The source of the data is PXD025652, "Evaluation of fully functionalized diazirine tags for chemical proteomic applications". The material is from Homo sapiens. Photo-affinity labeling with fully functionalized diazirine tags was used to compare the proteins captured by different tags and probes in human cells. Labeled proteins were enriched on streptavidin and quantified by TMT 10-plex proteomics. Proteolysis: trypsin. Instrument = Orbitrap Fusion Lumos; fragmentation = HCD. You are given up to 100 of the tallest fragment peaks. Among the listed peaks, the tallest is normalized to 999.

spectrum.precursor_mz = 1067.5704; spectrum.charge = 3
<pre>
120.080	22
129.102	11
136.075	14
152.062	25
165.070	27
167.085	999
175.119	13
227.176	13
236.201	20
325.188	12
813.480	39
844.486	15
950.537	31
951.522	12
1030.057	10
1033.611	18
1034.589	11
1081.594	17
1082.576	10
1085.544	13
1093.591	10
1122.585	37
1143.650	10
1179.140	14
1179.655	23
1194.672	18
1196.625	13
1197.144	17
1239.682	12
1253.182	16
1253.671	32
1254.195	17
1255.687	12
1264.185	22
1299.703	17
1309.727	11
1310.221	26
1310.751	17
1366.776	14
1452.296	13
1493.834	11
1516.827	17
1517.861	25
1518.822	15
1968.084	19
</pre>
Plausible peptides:
* AFTLGLAGLLGEGVFNFGELLMHPVLESLR (strong, 90%)
Modified residues: none
Theoretical neutral mass: 3199.7104 Da
Intensity explained: 17%
Backbone bonds with an ion: 12 of 29
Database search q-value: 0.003
Precursor neutral mass: 3199.689 Da
Annotation: 813.480 (y7), 1122.585 (y20^2), 950.537 (y8), 120.080 (immonium F), 1264.185 (y23^2), 1194.672 (y10), 1299.703 (y24^2), 1081.594 (y9), 844.486 (b9), 1179.140 (y21^2), 175.119 (y1), 1085.544 (y19-17^2), 951.522 (y16^2), 1255.687 (y23-17^2), 1493.834 (y13), 1143.650 (b12)